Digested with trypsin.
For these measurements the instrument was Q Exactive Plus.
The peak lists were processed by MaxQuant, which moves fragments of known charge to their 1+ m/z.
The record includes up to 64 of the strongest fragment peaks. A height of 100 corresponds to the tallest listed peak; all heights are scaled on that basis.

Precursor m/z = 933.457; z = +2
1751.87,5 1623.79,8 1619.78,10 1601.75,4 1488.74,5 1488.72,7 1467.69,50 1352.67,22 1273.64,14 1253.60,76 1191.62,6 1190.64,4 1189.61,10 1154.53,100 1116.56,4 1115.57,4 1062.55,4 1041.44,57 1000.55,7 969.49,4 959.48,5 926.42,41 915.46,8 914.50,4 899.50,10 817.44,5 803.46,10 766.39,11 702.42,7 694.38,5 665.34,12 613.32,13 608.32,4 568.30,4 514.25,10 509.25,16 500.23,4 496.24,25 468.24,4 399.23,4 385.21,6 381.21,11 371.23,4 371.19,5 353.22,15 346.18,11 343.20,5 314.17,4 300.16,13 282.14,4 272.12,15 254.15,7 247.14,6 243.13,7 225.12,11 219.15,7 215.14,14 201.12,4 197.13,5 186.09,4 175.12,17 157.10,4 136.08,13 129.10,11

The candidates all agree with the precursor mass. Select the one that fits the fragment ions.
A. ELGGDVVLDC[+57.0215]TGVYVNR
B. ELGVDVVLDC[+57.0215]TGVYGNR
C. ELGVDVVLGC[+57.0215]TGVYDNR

ELGVDVVLDC[+57.0215]TGVYGNR (B).

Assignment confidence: very high, 99%
Fragment matches:
| m/z | ion |
|---|---|
| 1154.53 | y10 |
| 1253.60 | y11 |
| 1041.44 | y9 |
| 1467.69 | y13 |
| 926.42 | y8 |
| 496.24 | b5-H2O |
| 1352.67 | y12 |
| 175.12 | y1 |
| 509.25 | y4 |
| 272.12 | internal GVD |
| 215.14 | a2 |
| 136.08 | immonium Y |
| 613.32 | b6 |
| 300.16 | b3 |
| 665.34 | y6 |
| 129.10 | internal GV-CO |
| 346.18 | y3 |
| 225.12 | b2-H2O |
| 766.39 | y7 |
| 381.21 | b4-H2O |
| 514.25 | b5 |
| 1623.79 | y15 |
| 243.13 | b2 |
| 385.21 | internal LGVD |
| 694.38 | b7-H2O |
| 371.19 | internal GVDV |
| 608.32 | y5 |
| 314.17 | internal VDV |
| 399.23 | b4 |
| 282.14 | b3-H2O |
| 371.23 | a4 |
| 157.10 | internal GV |